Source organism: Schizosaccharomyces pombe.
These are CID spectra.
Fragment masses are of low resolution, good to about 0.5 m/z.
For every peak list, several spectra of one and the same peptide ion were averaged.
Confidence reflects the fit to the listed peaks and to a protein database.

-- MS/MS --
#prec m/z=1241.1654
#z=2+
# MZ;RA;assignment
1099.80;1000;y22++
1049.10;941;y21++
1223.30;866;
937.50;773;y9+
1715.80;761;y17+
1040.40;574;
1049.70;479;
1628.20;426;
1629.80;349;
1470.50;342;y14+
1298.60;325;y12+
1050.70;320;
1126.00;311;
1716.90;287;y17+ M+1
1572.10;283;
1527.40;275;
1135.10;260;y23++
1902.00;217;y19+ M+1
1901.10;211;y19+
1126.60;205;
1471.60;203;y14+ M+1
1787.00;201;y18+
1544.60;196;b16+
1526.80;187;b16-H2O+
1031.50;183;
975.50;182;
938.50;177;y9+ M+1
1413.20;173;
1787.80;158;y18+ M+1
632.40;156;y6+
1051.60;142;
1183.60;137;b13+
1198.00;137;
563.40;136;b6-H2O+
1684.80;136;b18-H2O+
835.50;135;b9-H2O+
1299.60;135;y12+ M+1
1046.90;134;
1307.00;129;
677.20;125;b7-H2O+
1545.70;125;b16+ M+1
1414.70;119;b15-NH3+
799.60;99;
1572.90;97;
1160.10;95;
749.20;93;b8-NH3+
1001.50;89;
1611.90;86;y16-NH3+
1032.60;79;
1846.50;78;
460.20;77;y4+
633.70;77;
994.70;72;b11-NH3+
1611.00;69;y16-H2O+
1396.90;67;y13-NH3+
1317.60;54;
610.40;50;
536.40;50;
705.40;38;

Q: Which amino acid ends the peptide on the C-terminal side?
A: That is lysine (K).

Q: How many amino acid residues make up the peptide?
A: Residues: 25.

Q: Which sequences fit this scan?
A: VIATPVNASGTGDTFIGTFTALLSK (prob. 99%)

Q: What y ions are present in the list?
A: y4, y6, y9, y12, y14, y17, y18, y19, y21, y22 and y23.

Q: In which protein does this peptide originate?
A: Pseudouridine-metabolizing bifunctional protein C1861.05 (SPBC1861.05, Q9USY1), residues 689 to 713.